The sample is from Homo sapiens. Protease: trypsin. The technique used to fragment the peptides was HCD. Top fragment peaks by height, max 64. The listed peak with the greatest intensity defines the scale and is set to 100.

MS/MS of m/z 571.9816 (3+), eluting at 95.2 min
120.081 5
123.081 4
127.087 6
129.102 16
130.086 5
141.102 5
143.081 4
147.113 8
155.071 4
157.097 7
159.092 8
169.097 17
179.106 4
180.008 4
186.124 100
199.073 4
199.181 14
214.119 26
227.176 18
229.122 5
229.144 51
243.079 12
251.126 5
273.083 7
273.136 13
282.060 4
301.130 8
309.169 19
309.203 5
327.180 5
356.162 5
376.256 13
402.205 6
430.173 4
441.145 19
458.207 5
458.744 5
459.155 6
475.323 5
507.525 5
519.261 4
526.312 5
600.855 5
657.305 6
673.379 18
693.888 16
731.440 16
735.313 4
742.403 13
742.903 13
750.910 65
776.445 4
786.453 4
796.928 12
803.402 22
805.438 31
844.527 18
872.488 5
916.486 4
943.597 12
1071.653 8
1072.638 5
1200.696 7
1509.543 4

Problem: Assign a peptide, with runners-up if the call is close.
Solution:
1. NVNWEQVIQQVTKK 0.99

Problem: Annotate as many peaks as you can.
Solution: 129.102: y_1-H2O | 130.086: y_1-NH3 | 147.113: y_1 | 159.092: immonium W | 186.124: a_2 | 214.119: b_2 | 273.136: internal NW-CO | 301.130: internal NW | 376.256: y_3 | 430.173: internal NWE | 475.323: y_4 | 600.855: y_10 2+ | 693.888: y_11 2+ | 731.440: y_6 | 742.403: y_12-NH3 2+ | 742.903: y_12-NH3 2+ 13C | 750.910: y_12 2+ | 844.527: y_7 | 943.597: y_8 | 1071.653: y_9 | 1200.696: y_10

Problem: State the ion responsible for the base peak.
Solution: mz=186.124; ion=a_2; description=the first 2 residues (NV), charge 1+, minus CO

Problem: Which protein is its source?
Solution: Zinc finger protein 106 (ZNF106, Q9H2Y7), residues 788 to 801.

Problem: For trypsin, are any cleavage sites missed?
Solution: Uncut after K13; total 1.

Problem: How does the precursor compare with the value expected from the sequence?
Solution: Compared with the calculated m/z (571.9809), the error amounts to +1.2 ppm.